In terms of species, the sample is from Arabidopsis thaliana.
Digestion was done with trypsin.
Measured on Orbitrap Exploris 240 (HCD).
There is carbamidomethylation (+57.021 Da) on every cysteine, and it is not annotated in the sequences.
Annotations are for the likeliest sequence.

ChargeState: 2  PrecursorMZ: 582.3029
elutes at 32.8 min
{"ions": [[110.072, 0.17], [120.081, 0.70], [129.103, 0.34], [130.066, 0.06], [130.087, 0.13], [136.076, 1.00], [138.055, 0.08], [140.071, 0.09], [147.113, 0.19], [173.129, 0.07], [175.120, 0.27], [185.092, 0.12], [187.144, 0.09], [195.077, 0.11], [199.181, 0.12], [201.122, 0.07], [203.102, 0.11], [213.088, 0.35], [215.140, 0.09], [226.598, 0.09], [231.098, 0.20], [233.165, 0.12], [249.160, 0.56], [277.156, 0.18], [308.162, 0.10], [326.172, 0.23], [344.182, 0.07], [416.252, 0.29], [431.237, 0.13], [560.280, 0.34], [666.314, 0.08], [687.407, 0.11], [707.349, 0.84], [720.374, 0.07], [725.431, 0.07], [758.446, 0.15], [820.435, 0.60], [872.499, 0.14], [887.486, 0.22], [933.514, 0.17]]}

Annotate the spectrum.
y1 +R at 175.120, y3 +QQ at 431.237, y4 +E at 560.280, y5 +F at 707.349, y6 +L at 820.435, y7 +I at 933.514, b2 +ET at 231.098, b3 +I at 344.182, b2-H2O at 213.088, b3-H2O at 326.172, a2 at 203.102, TI-CO internal at 187.144, TI internal at 215.140, Imm-F at 120.081

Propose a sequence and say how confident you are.
- ETILFEQQR, 0.90

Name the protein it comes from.
ATP synthase subunit b, chloroplastic (atpF, P56759), residues 127 to 135.

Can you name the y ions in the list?
y1, y3, y4, y5, y6 and y7.

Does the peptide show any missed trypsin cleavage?
No.

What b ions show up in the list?
b2 and b3.